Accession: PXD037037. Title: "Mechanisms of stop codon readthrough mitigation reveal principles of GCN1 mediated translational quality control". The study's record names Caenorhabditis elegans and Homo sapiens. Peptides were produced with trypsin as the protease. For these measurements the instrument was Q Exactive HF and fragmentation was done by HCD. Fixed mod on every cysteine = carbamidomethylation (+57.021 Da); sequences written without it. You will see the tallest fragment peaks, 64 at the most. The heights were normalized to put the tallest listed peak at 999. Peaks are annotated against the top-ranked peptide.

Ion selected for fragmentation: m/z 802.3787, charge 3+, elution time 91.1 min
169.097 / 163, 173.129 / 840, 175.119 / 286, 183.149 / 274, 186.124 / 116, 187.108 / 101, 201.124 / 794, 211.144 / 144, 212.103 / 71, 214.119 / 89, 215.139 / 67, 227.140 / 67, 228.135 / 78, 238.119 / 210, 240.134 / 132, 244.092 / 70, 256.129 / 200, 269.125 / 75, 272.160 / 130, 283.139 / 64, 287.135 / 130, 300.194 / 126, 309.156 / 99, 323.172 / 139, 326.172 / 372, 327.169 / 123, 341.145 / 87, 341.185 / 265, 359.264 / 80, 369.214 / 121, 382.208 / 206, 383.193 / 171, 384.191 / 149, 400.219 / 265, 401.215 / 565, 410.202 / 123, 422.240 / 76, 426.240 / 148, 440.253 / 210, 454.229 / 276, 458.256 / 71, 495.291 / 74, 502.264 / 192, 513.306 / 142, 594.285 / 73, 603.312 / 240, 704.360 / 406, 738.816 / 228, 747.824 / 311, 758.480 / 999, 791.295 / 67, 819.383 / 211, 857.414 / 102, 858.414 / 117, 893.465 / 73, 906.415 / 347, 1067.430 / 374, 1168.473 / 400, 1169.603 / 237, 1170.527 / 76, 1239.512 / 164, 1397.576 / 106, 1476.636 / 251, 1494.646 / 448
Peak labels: none made
Putative IDs: none found
Neutral mass: 2404.114 Da